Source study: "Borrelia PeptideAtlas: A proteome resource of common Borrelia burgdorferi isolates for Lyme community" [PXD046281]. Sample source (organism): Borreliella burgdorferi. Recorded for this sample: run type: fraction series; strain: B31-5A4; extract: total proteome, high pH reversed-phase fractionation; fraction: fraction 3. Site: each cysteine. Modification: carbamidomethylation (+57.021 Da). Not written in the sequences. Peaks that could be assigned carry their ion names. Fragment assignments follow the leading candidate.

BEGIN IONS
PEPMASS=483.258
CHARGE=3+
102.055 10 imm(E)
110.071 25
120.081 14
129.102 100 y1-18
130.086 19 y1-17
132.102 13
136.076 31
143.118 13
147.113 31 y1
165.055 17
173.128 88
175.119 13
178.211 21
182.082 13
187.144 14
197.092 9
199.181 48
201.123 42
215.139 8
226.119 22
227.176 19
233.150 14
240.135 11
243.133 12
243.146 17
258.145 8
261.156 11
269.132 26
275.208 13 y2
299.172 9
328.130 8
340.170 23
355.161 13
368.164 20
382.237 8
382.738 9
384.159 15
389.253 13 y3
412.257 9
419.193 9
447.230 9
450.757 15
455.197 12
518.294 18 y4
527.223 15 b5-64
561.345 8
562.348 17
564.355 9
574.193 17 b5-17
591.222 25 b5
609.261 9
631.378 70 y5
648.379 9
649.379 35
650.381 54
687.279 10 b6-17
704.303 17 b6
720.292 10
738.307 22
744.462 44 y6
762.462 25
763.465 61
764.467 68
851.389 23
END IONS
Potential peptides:
- M(+15.99)NTNNLLLENKK (99%)
Monoisotopic mass: 1446.7501 Da
Backbone bonds with an ion: 7 of 11
Residues whose order the peaks leave open: M1-N5